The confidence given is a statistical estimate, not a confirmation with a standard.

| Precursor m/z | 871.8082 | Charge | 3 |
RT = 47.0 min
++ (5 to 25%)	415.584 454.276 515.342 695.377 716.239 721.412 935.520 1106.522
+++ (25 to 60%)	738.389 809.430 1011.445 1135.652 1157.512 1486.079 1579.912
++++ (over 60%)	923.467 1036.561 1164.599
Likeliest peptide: VGLDPNVLVEVVSQGAINAPMYSLK - very likely
Mods: none
Molecular formula: C117H193N29O36S
Monoisotopic mass: 2612.3884 Da
Precursor mass error: +5.5 ppm
Residues whose order the peaks leave open: V1-V7, L8-E10, V12-Q14, G15-I17, P20-K25
Identified fragments: 695.377 b7, 738.389 y6, 809.430 y7, 923.467 y8, 1036.561 b10, 1135.652 b11, 1164.599 y11

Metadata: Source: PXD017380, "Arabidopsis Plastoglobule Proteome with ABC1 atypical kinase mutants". The analysed material came from Arabidopsis thaliana. The sample: strain: Col-0; time: 2.5 weeks growth; medium: soil, 16 hour photoperiod. Digestion enzyme: trypsin. Instrument of acquisition: Q Exactive.